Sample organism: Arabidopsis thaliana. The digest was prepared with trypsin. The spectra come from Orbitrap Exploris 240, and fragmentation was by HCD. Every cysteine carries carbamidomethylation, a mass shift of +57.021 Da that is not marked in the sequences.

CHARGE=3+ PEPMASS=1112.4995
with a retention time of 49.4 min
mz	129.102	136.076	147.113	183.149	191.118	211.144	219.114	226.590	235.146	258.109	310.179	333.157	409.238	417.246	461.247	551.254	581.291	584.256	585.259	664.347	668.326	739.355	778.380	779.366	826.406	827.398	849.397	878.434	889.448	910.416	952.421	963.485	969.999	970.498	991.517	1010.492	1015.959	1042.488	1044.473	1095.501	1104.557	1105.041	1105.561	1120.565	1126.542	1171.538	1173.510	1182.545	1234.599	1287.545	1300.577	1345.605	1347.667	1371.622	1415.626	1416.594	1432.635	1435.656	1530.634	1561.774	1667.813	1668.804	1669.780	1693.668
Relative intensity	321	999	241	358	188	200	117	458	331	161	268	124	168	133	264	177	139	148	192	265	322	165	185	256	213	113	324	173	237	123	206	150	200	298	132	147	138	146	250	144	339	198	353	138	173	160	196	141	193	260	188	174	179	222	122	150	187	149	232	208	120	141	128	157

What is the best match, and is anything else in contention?
#1 YVDKYGANVDGYSPIYNENEW(+31.99)SASGDVYK, very likely, 90%

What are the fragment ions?
y1-H2O 129.102; Y immonium 136.076; y1 147.113; a2 235.146; y2 310.179; y3 409.238; y5 581.291; y6 668.326; y7 739.355; b7-H2O 779.366; y8 826.406; y16^2+ 952.421; b9 1010.492; b18-H2O^2+ 1015.959; y9 1044.473; y10 1173.510; b11 1182.545; y11 1287.545; b12 1345.605; y25^2+ 1415.626; y12 1416.594; b13 1432.635; y13 1530.634; y14 1693.668